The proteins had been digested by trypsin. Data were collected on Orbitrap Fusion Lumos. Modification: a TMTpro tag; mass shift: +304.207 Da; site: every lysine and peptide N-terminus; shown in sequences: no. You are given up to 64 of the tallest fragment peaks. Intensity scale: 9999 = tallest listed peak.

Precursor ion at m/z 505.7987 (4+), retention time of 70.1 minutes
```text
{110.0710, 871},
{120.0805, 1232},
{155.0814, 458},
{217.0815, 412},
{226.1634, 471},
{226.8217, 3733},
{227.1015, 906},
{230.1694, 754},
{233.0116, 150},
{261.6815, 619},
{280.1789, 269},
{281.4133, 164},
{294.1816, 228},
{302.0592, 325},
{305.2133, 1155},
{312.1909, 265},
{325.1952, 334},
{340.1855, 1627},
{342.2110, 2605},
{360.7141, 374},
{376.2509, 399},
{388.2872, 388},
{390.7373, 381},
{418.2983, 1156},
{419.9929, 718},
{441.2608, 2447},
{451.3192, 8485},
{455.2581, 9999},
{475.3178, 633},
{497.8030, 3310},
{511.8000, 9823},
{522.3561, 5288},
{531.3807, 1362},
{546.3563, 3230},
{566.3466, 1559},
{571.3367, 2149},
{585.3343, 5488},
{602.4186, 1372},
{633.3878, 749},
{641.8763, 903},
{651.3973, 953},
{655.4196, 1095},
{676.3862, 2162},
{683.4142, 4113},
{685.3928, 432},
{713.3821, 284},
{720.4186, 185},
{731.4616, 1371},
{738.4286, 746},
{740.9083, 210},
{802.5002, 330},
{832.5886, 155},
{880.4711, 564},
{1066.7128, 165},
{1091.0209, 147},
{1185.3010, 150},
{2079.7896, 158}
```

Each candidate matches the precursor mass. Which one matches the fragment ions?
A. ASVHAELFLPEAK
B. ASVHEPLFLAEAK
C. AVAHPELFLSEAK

Chosen: C (AVAHPELFLSEAK).

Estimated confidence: 0.99
Annotated peaks:
110.0710,imm(H)
120.0805,imm(F)
217.0815,internal-SE
226.1634,y1++
227.1015,internal-PE
261.6815,y2++
305.2133,tag ion
340.1855,internal-PEL
342.2110,b4++
360.7141,y4-H2O++
376.2509,b1
390.7373,b5++
451.3192,y1
455.2581,b6++
475.3178,b2
511.8000,b7++
522.3561,y2
546.3563,b3
585.3343,b8++
633.3878,y3-H2O
641.8763,b9++
651.3973,y3
655.4196,a4
676.3862,b10-H2O++
683.4142,b4
685.3928,b10++
720.4186,y4-H2O
738.4286,y4
740.9083,b11-H2O++